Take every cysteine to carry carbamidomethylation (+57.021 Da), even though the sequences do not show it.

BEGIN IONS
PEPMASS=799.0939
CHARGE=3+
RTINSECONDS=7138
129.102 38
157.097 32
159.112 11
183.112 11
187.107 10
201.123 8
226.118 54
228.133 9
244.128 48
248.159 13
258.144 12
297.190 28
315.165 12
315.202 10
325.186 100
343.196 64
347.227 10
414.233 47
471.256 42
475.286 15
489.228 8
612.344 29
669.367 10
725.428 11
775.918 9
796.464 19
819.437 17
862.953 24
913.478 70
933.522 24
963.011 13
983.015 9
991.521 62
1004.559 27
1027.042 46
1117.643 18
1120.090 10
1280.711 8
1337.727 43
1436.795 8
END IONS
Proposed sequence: [Carbamyl]-ISVAGVTSSNVGYLAHAIHQVTK (0.99)
PTMs: carbamylation on the N-terminus | Molecular formula: C105H171N31O33 | Theoretical neutral mass: 2394.2656 Da | Precursor error: -2.4 ppm | Matched intensity: 96% | Cleavages seen: 21 of 22 | Protein: Aspartate aminotransferase, mitochondrial (GOT2, P00505) | Observed mass: 2394.260 Da | Order not shown by the fragments: T22-K23
Fragment annotation:
248.159 → y2
347.227 → y3
475.286 → y4
612.344 → y5
725.428 → y6
796.464 → y7
933.522 → y8
1004.559 → y9
1117.643 → y10
1280.711 → y11
1337.727 → y12
669.367 → y12(2+)
1436.795 → y13
775.918 → y14(2+)
819.437 → y15(2+)
862.953 → y16(2+)
913.478 → y17(2+)
963.011 → y18(2+)
991.521 → y19(2+)
1027.042 → y20(2+)
1120.090 → y22(2+)
157.097 → b1
244.128 → b2
343.196 → b3
414.233 → b4
471.256 → b5
983.015 → y19-NH3(2+)
226.118 → b2-H2O
325.186 → b3-H2O
129.102 → a1
315.202 → a3
159.112 → int. SV-CO
183.112 → int. VT-H2O
187.107 → int. SV
201.123 → int. VT
228.133 → int. QV
258.144 → int. SVA
315.165 → int. SVAG

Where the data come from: Derived from Homo sapiens. Sample details: run type: fraction series; strain: HEK293; material: cells; dose: 1 mg peptide; fraction: 06. The proteins had been digested by trypsin. Fragmentation mode: HCD.